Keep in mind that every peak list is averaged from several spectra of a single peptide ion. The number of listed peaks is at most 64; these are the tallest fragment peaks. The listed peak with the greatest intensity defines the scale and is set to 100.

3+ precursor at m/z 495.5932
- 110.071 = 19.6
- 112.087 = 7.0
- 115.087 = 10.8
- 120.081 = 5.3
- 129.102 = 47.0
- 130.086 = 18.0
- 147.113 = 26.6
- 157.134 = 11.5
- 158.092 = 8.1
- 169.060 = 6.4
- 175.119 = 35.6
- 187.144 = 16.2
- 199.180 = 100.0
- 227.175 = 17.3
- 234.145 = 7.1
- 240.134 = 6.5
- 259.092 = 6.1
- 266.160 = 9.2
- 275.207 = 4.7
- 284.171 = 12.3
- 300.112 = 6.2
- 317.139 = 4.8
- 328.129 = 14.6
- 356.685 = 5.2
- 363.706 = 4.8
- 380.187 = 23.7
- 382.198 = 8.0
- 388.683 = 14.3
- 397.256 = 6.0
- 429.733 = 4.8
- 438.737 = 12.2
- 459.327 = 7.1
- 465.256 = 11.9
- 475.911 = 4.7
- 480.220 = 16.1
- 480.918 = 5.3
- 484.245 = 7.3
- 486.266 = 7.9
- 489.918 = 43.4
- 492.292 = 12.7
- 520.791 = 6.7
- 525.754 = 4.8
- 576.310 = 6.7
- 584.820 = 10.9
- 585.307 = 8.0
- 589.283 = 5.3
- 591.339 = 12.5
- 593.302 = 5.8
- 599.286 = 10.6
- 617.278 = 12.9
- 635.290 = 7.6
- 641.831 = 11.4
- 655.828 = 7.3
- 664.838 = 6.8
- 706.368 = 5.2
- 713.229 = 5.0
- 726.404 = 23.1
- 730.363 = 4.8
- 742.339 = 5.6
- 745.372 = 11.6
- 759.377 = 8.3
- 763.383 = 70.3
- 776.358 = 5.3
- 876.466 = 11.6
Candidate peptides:
1) C[Carbamidomethyl]RQTGRPHGFLR 0.99
Mods: carbamidomethylation on C1
Formula: C62H101N25O16S
Source protein: Small ribosomal subunit protein uS14 (rpsN, P0AG59)
Annotated peaks:
- 110.071 = 19.6 <immonium H>
- 112.087 = 7.0 <immonium R-17>
- 115.087 = 10.8 <?>
- 120.081 = 5.3 <immonium F>
- 129.102 = 47.0 <?>
- 130.086 = 18.0 <?>
- 147.113 = 26.6 <?>
- 157.134 = 11.5 <?>
- 158.092 = 8.1 <y1-17>
- 169.060 = 6.4 <?>
- 175.119 = 35.6 <y1>
- 187.144 = 16.2 <?>
- 199.180 = 100.0 <?>
- 227.175 = 17.3 <?>
- 234.145 = 7.1 <?>
- 240.134 = 6.5 <?>
- 259.092 = 6.1 <?>
- 266.160 = 9.2 <?>
- 275.207 = 4.7 <?>
- 284.171 = 12.3 <?>
- 300.112 = 6.2 <b2-17>
- 317.139 = 4.8 <b2>
- 328.129 = 14.6 <?>
- 356.685 = 5.2 <?>
- 363.706 = 4.8 <y6^2+>
- 380.187 = 23.7 <b6^2+>
- 382.198 = 8.0 <?>
- 388.683 = 14.3 <?>
- 397.256 = 6.0 <?>
- 429.733 = 4.8 <?>
- 438.737 = 12.2 <?>
- 459.327 = 7.1 <?>
- 465.256 = 11.9 <?>
- 475.911 = 4.7 <?>
- 480.220 = 16.1 <?>
- 480.918 = 5.3 <?>
- 484.245 = 7.3 <?>
- 486.266 = 7.9 <?>
- 489.918 = 43.4 <precursor-17^3+>
- 492.292 = 12.7 <y4>
- 520.791 = 6.7 <y9^2+>
- 525.754 = 4.8 <b9^2+>
- 576.310 = 6.7 <y10-17^2+>
- 584.820 = 10.9 <y10^2+>
- 585.307 = 8.0 <?>
- 589.283 = 5.3 <?>
- 591.339 = 12.5 <?>
- 593.302 = 5.8 <?>
- 599.286 = 10.6 <b10^2+>
- 617.278 = 12.9 <?>
- 635.290 = 7.6 <?>
- 641.831 = 11.4 <?>
- 655.828 = 7.3 <b11^2+>
- 664.838 = 6.8 <?>
- 706.368 = 5.2 <?>
- 713.229 = 5.0 <?>
- 726.404 = 23.1 <y6>
- 730.363 = 4.8 <?>
- 742.339 = 5.6 <b6-17>
- 745.372 = 11.6 <?>
- 759.377 = 8.3 <?>
- 763.383 = 70.3 <?>
- 776.358 = 5.3 <?>
- 876.466 = 11.6 <?>

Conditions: This one is from Escherichia coli. Fragmentation mode: HCD.